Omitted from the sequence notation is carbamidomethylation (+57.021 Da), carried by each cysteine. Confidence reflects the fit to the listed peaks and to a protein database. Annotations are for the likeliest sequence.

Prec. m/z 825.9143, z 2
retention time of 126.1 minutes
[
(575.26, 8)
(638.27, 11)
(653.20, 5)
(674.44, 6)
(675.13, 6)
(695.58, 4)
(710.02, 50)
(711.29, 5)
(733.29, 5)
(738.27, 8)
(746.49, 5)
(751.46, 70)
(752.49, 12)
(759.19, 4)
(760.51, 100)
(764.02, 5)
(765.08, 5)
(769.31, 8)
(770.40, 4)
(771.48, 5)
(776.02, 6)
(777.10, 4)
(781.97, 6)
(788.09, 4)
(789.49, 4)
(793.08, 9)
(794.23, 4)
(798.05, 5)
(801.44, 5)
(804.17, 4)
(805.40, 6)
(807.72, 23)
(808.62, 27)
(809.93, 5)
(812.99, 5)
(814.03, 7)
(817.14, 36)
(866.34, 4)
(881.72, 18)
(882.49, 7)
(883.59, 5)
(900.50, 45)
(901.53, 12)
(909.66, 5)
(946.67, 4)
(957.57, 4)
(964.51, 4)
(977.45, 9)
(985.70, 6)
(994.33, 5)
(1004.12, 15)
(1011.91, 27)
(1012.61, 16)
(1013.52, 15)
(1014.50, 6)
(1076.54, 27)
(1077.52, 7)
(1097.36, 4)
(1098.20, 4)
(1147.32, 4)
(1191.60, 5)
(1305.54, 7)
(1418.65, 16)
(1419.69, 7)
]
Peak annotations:
y5 575.26
y6 +V 674.44
y8 +PE 900.50
y9 +L 1013.52
b6 638.27
b7 +L 751.46
b9 +PE 977.45
b10 +V 1076.54
b11 +D 1191.60
b12 +N 1305.54
b13 +L 1418.65
b7-H2O 733.29
prec-H2O^2 817.14
b7 iso1 752.49
y8 iso1 901.53
y9 iso1 1014.50
b10 iso1 1077.52
b13 iso1 1419.69
Best hit: APQPDELPEVDNLTL
P(correct): 99%
Elemental formula: C72H115N17O27 | Intensity explained: 39% | Protein: Monocyte differentiation antigen CD14 (CD14, P08571) | Residues: 312-326 | Protein's organism: Homo sapiens | Measured neutral mass: 1649.814 Da | Cleavage: one end was not made by the enzyme

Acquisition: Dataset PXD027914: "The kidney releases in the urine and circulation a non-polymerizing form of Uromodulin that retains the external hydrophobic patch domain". The sample was taken from Homo sapiens. The sample: method: Orbitrap Fusion Lumos, chymotrypsin digest, CID. Digestion: chymotrypsin. MS/MS fragmentation: CID. MS2 resolution: low (0.5 m/z tolerance).